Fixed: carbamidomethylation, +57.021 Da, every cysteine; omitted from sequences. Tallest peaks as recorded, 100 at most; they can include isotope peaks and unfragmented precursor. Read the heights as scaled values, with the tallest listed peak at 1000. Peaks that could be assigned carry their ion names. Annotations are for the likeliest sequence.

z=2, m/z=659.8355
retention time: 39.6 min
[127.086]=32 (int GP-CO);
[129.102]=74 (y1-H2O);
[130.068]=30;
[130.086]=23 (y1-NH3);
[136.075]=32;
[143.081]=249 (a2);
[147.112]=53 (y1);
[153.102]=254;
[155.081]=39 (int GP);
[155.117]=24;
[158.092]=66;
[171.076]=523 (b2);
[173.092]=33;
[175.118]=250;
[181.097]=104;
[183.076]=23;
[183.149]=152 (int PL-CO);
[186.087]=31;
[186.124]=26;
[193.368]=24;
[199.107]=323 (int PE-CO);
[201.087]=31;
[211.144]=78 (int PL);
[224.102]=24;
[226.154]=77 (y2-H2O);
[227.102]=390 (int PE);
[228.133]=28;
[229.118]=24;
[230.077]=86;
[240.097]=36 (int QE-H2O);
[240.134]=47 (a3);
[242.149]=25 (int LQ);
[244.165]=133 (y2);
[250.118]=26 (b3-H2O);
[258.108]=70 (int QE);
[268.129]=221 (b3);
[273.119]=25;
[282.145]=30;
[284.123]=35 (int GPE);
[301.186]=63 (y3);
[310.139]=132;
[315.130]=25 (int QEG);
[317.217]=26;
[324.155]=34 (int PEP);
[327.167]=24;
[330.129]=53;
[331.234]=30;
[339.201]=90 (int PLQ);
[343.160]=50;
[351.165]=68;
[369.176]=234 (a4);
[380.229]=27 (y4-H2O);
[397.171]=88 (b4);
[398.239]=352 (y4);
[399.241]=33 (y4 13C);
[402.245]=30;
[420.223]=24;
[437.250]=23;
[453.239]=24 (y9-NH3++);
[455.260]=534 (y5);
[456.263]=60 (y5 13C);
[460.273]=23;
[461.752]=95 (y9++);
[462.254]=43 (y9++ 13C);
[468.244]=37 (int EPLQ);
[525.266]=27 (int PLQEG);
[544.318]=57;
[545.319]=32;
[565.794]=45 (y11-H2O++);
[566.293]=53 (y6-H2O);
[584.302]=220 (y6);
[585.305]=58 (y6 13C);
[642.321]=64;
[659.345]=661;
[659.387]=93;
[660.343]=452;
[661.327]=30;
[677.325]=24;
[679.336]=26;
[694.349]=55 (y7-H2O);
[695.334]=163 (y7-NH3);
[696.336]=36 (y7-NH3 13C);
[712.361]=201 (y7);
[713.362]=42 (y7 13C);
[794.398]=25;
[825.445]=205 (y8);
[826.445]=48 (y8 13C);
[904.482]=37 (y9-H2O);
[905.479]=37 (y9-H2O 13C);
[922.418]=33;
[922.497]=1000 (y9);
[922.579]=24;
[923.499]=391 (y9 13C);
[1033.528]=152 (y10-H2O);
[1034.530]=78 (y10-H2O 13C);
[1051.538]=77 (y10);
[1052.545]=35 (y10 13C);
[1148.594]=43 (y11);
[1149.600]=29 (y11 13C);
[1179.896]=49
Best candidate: [+26.0157]-SGPEPLQEGPGPK (confidence 0.85); or something unlisted (confidence 0.15)
Monoisotopic mass: 1317.6565 Da | Share of listed intensity explained: 70% | Backbone bonds with an ion: 11 of 12 | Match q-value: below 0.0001 | Protein's organism: Homo sapiens | Stretches of unproven order: S1-G2

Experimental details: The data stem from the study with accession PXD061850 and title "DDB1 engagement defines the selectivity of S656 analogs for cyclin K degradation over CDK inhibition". Sampled organism(s): Homo sapiens. Sample conditions: strain: OCI-AML5; material: cells. Proteins were cut into peptides with trypsin. The instrument in this experiment was Q Exactive HF; ions were fragmented by HCD.